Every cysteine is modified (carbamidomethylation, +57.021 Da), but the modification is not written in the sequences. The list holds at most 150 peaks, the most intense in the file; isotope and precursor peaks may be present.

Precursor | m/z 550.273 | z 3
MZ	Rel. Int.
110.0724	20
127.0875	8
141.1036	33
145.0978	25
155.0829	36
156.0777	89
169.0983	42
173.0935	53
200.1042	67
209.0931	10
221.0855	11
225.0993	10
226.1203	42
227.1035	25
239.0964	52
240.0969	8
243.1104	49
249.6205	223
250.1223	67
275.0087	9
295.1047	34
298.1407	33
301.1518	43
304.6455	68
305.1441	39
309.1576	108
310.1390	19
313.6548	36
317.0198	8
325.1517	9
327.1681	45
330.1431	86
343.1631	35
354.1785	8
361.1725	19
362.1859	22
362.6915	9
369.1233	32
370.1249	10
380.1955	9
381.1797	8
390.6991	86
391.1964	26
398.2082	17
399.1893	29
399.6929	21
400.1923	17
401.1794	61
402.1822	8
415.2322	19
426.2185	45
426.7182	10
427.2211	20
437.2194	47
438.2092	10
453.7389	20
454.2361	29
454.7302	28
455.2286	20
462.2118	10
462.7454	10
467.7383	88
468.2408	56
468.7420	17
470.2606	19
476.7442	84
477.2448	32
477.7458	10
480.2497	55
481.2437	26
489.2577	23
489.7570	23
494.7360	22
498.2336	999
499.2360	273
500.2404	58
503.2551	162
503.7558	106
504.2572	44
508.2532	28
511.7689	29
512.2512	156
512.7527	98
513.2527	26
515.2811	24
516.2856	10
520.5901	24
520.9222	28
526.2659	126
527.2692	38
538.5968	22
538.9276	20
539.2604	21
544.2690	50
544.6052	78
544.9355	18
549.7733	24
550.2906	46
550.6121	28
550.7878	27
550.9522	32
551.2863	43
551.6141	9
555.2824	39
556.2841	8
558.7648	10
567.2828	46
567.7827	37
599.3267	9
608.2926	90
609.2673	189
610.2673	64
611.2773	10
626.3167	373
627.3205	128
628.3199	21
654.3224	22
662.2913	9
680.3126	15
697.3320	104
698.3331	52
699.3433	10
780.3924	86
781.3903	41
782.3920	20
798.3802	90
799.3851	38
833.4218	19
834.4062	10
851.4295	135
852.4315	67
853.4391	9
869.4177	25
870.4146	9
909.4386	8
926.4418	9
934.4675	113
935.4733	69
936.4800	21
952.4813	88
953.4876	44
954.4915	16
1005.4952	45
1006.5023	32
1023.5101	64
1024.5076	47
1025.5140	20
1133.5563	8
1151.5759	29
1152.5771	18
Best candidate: APETVQPGATAQPASSH
Confidence: 98%
Calculated mass: 1647.7853 Da | Bonds covered: 14 of 16 | Order taken from the database: A1-P2, V5-Q6
Fragment ions:
* 110.0724 = imm. H
* 127.0875 = int PG-CO
* 141.1036 = a2
* 145.0978 = int AT-CO
* 155.0829 = int PG
* 156.0777 = y1
* 169.0983 = b2
* 173.0935 = int AT
* 200.1042 = int AQ
* 209.0931 = int PE-H2O
* 225.0993 = y2-H2O
* 226.1203 = int QP
* 227.1035 = int PE
* 243.1104 = y2
* 249.6205 = y5^2
* 250.1223 = y5^2 iso1
* 298.1407 = b3
* 301.1518 = int TAQ
* 304.6455 = y6-H2O^2
* 305.1441 = y6-H2O^2 iso1
* 327.1681 = int PGAT
* 330.1431 = y3
* 343.1631 = int PASS
* 354.1785 = int QPGA
* 381.1797 = b4-H2O
* 398.2082 = int TAQP
* 399.1893 = b4
* 400.1923 = b4 iso1
* 401.1794 = y4
* 402.1822 = y4 iso1
* 427.2211 = int PETV
* 480.2497 = b5-H2O
* 498.2336 = y5
* 499.2360 = y5 iso1
* 500.2404 = y5 iso2
* 512.2512 = y11^2
* 512.7527 = y11^2 iso1
* 513.2527 = y11^2 iso2
* 526.2659 = int PGATAQ
* 527.2692 = int PGATAQ iso1
* 544.2690 = precursor-H2O^3
* 544.6052 = precursor-H2O^3 iso1
* 544.9355 = precursor-H2O^3 iso2
* 555.2824 = int PETVQ
* 556.2841 = int PETVQ iso1
* 609.2673 = y6-NH3
* 610.2673 = y6-NH3 iso1
* 626.3167 = b6
* 627.3205 = b6 iso1
* 628.3199 = b6 iso2
* 697.3320 = y7
* 698.3331 = y7 iso1
* 780.3924 = b8
* 781.3903 = b8 iso1
* 782.3920 = b8 iso2
* 798.3802 = y8
* 799.3851 = y8 iso1
* 833.4218 = b9-H2O
* 834.4062 = b9-NH3
* 851.4295 = b9
* 852.4315 = b9 iso1
* 853.4391 = b9 iso2
* 869.4177 = y9
* 870.4146 = y9 iso1
* 926.4418 = y10
* 934.4675 = b10-H2O
* 935.4733 = b10-H2O iso1
* 936.4800 = b10-H2O iso2
* 952.4813 = b10
* 953.4876 = b10 iso1
* 954.4915 = b10 iso2
* 1023.5101 = b11
* 1024.5076 = b11 iso1
* 1025.5140 = b11 iso2
* 1133.5563 = b12-H2O
* 1151.5759 = b12
* 1152.5771 = b12 iso1

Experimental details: Organism of origin: Homo sapiens. The spectra were recorded with HCD fragmentation.